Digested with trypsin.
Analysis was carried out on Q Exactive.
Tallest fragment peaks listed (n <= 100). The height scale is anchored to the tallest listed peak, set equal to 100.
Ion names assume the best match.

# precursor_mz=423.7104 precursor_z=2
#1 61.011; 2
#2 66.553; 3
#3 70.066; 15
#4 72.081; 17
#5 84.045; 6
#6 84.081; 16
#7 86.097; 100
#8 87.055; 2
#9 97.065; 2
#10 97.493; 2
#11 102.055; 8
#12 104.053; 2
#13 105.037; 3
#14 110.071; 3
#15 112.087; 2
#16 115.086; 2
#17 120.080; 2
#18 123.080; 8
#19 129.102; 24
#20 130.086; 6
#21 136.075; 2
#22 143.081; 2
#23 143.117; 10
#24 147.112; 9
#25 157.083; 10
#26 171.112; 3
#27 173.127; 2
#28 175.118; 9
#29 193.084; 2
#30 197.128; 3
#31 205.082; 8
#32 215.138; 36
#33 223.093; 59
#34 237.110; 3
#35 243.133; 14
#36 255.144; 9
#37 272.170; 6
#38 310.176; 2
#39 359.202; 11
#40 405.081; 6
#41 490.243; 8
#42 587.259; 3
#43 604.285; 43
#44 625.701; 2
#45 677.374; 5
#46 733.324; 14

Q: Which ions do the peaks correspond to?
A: Imm-P 70.066; Imm-E-H2O 84.045; Imm-L/I 86.097; Imm-N 87.055; Imm-E 102.055; Imm-M 104.053; Imm-R-NH3 112.087; y1 175.118; a2 215.138; y4-NH3 2+ 237.110; b2 243.133; y2-NH3 255.144; y2 272.170; y3 359.202; y4 490.243; y5-NH3 587.259; y5 604.285; y6 733.324

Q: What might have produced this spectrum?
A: LENMSPR
Confidence in the match: 0.99
Alternative assignments: none

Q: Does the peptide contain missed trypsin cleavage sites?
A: None were missed.

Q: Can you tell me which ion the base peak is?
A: m/z 86.097 = Imm-L/I; the immonium ion of leucine or isoleucine.

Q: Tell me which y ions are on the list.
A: y1, y2, y3, y4, y5 and y6.

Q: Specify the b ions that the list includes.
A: b2.